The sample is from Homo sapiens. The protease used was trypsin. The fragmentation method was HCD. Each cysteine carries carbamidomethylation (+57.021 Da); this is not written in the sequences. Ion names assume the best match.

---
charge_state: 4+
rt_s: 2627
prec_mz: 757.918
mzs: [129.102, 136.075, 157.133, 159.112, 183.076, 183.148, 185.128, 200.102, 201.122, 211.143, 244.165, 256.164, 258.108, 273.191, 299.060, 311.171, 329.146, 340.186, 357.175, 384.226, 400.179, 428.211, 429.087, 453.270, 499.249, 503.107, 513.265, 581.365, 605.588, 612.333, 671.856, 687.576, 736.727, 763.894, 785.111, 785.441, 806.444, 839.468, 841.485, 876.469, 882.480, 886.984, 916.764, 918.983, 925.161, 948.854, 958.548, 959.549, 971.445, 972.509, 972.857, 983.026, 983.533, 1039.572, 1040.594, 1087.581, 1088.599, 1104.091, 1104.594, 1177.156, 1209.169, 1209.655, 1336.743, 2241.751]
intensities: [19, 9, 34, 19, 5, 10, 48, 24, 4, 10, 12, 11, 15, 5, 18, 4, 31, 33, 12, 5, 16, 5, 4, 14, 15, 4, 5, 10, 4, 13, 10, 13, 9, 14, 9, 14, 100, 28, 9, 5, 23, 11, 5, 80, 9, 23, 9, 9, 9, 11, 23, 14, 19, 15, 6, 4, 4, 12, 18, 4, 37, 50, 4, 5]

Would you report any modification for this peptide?
Yes, it bears oxidation on M24.

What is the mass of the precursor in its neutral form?
Mass (neutral) 3027.643 Da, computed as (m/z − 1.00728) × 4.

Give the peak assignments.
mz,ion
244.165,y2 +PK
671.856,y11(2+)
763.894,y13(2+) +PS
918.983,y16(2+) +PVN
983.026,y17(2+) +K
1039.572,y18(2+) +I
1104.091,y19(2+) +E
1209.169,y21(2+) +PI
806.444,y21(3+)
839.468,y22(3+) +V
882.480,y23(3+) +E
925.161,y24(3+) +Q
948.854,y25(3+) +A
185.128,b2 +IA
256.164,b3 +A
384.226,b4 +Q
513.265,b5 +E
612.333,b6 +V
1177.156,b22(2+)
129.102,y1-H2O
886.984,y16-CH4SO(2+)
157.133,a2
183.148,internal-PI-CO
200.102,internal-AQ
201.122,internal-LS
211.143,internal-PI
258.108,internal-QE
311.171,internal-PVN
329.146,internal-AQE
340.186,internal-PIE
357.175,internal-QEV
400.179,internal-AAQE
428.211,internal-AQEV
453.270,internal-PIEI
581.365,internal-PIEIK
983.533,y17(2+)+i
1104.594,y19(2+)+i

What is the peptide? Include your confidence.
IAAQEVPIEIKPVNPSPLSQLQRM(+15.99)EPK (near certain, 99%)

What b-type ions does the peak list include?
b2, b3, b4, b5, b6 and b22.

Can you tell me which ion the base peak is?
At m/z 806.444 the ion is y21(3+), which denotes the last 21 residues (PIEIKPVNPSPLSQLQRMEPK), charge 3+.

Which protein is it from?
Acyl-coenzyme A thioesterase 8 (ACOT8, O14734), residues 178 to 204.

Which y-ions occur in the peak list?
y2, y11, y13, y16, y17, y18, y19, y21, y22, y23, y24 and y25.